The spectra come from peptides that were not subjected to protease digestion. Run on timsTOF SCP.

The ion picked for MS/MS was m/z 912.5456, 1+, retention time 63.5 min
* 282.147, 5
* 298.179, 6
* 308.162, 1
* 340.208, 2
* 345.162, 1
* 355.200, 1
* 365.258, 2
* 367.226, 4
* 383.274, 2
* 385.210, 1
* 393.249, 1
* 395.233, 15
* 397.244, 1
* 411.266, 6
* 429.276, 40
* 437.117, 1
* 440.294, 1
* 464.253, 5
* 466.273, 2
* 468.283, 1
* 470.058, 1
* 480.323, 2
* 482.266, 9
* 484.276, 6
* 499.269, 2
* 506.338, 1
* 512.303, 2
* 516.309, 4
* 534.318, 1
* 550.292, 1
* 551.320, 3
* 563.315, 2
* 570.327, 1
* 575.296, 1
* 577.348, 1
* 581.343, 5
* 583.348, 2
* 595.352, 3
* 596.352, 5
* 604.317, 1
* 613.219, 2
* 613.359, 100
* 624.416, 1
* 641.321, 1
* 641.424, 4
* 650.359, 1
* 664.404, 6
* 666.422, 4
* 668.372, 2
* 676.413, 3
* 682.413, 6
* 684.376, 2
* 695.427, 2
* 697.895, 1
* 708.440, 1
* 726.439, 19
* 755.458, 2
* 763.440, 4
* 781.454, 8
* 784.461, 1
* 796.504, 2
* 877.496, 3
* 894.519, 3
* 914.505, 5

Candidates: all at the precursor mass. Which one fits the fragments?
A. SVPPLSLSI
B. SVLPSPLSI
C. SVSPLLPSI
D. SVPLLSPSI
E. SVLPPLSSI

Choose B, SVLPSPLSI. Number of matched b and y ions: 3 for A, 8 for B, 4 for C, 4 for D and 5 for E.

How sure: firm
Labelled peaks: {"PSP internal": 282.147, "LPS internal": 298.179, "SPLS internal": 385.210, "LPSP internal": 395.233, "b4": 397.244, "y4-H2O": 411.266, "y4": 429.276, "b5-H2O": 466.273, "PSPLS internal": 482.266, "b5": 484.276, "y5": 516.309, "b6-H2O": 563.315, "b6": 581.343, "y6-H2O": 595.352, "y6": 613.359, "b7-H2O": 676.413, "y7-H2O": 708.440, "y7": 726.439, "b8-H2O": 763.440, "b8": 781.454, "p-H2O": 894.519}